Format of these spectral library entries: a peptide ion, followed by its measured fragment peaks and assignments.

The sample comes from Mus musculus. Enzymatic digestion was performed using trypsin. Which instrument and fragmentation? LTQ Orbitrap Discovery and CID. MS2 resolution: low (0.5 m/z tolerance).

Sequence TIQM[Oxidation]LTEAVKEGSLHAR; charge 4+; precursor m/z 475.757
177.1=2;
187.2=10 [a2];
192.1=2;
215.1=5 [b2];
255.3=1;
258.4=2;
274.1=4;
284.3=1;
362.2=1;
383.0=2;
384.2=1;
393.3=2;
399.5=2;
408.4=2;
409.5=2;
413.7=2;
417.8=13;
419.0=1;
422.3=13;
423.5=2;
426.1=3;
430.5=2;
431.2=3;
433.2=3;
439.5=3;
440.9=2;
442.1=1;
443.6=1;
446.2=1;
447.4=2;
448.3=3;
449.4=2;
514.2=3;
515.2=1;
520.2=11 [y14 3+];
534.5=5 [y10 2+];
535.8=8;
544.9=2;
546.4=4;
547.5=1;
551.0=4;
551.8=2;
556.9=100;
558.0=6;
559.1=1;
562.8=51 [y15 3+];
564.1=2;
567.0=8;
589.9=1;
598.9=3 [y11 2+];
600.5=1;
603.2=2;
605.6=2;
610.2=6;
611.0=4;
615.5=6;
616.9=1;
640.5=2;
641.2=1;
643.2=1;
649.6=5 [y12 2+];
672.3=1;
706.1=5 [y13 2+];
769.5=2
Chance of being right: 99%